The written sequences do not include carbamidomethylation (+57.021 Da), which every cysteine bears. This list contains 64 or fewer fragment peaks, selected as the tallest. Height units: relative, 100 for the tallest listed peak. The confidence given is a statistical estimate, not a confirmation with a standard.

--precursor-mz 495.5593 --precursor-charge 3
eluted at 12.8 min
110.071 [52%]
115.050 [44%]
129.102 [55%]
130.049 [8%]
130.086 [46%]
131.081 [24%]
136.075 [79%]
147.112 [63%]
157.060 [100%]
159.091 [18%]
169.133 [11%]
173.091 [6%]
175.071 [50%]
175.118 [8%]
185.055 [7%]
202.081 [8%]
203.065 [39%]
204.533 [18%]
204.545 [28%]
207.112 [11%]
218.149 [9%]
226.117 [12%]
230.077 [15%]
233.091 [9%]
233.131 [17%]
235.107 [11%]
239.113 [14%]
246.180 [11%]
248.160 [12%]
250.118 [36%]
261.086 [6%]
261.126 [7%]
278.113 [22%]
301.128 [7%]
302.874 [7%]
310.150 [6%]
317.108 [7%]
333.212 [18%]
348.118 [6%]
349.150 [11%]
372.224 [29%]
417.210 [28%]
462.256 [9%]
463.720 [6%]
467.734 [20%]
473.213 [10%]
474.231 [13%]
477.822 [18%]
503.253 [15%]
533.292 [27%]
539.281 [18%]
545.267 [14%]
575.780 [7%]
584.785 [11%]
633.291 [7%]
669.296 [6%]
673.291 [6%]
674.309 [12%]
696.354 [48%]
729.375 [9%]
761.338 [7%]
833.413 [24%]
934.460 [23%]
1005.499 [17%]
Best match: SDNYATHYAESVK - firm
Molecular formula: C64H93N17O24
Calculated mass: 1483.6579 Da
Precursor mass error: -1.3 ppm
Intensity explained: 63%
Observed mass: 1483.656 Da
Order taken from the database: S1-D2
Marked peaks: 110.071 (imm(H)), 129.102 (y1-H2O), 130.086 (y1-NH3), 136.075 (imm(Y)), 147.112 (y1), 173.091 (internal AT), 175.071 (a2), 185.055 (b2-H2O), 202.081 (internal DN-CO), 203.065 (b2), 207.112 (internal YA-CO), 230.077 (internal DN), 235.107 (internal YA), 239.113 (internal TH), 246.180 (y2), 250.118 (internal NY-CO), 278.113 (internal NY), 301.128 (internal HY), 310.150 (internal ATH), 317.108 (b3), 333.212 (y3), 349.150 (internal NYA), 417.210 (y7^2+), 462.256 (y4), 467.734 (y8^2+), 473.213 (internal YATH), 503.253 (y9^2+), 533.292 (y5), 575.780 (y10-H2O^2+), 584.785 (y10^2+), 633.291 (y11-NH3^2+), 696.354 (y6), 833.413 (y7), 934.460 (y8), 1005.499 (y9)
Looks chimeric with: SRTEAESWYQTK, 3+, precursor 495.90. Ions: 248.160 (y2), 474.231 (b4), 539.281 (y4), 545.267 (b5), 674.309 (b6), 761.338 (b7)

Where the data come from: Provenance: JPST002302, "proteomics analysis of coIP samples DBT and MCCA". The sample was sourced from Mus musculus. Sample conditions: treatment: anti-MCCA antibody pull-down. Enzyme: trypsin. Acquired on Q Exactive with HCD.